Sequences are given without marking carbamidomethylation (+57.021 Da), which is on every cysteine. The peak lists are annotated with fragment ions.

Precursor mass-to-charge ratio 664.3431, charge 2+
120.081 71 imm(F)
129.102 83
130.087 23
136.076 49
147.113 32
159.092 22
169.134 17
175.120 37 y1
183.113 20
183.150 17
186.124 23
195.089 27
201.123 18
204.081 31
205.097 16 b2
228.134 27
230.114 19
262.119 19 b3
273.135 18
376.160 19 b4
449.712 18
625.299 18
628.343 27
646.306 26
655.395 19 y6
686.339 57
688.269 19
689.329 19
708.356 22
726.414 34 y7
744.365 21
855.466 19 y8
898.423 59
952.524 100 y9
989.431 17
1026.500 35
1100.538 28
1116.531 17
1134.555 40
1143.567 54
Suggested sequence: FGGNPEAAAQLPR (99%)
Monoisotopic mass: 1326.6680 Da | Precursor mass error: +2.7 ppm | Matched intensity: 27% | Order not fixed by the main ion series: F1-G2, A8-P12

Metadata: Recorded for this sample: organism: Turritopsis sp; material: early stolon; treatment: mechanical injury. The digest was prepared with trypsin. Recorded with HCD fragmentation (instrument: LTQ Orbitrap).